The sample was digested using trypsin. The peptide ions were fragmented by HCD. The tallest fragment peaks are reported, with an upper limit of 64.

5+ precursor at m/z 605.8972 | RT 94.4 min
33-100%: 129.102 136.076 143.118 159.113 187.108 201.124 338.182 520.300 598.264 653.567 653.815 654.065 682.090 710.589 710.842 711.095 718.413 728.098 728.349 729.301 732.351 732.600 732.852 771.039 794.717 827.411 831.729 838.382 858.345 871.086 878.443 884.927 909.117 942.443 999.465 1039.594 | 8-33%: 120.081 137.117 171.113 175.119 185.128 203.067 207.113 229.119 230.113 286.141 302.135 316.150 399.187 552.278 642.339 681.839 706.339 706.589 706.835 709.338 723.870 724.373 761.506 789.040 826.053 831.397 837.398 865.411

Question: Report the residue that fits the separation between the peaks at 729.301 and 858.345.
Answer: The step is 129.044; glutamate (E) has residue mass 129.043 and matches it.

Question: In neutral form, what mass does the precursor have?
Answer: With 1.00728 as the proton mass, (m/z − 1.00728) × 5 = 3024.450 Da.

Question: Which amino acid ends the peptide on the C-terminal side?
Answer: Arginine, i.e. R.

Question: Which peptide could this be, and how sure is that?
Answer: VSDLTQAANKNN(deam)DALRQAKQEMMEYR (confidence 90%) / VSDLTQAANKN(deam)NDALRQAKQEMMEYR (confidence 5%)
The site of the modification is ambiguous.

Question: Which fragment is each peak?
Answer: 175.119 y1+ +R, 338.182 y2+ +Y, 598.264 y4+ +ME, 729.301 y5+ +M, 858.345 y6+ +E, 827.411 y13++, 884.927 y14++ +D, 942.443 y15++ +N(deam), 999.465 y16++ +N, 709.338 y17+++ +K, 771.039 y19+++ +AN, 794.717 y20+++ +A, 837.398 y21+++ +Q, 871.086 y22+++ +T, 187.108 b2+ +VS, 302.135 b3+ +D, 159.113 a2+, 316.150 SDL internal, 136.076 imm(Y)

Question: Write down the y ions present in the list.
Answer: y1, y2, y4, y5, y6, y13, y14, y15, y16, y17, y19, y20, y21 and y22.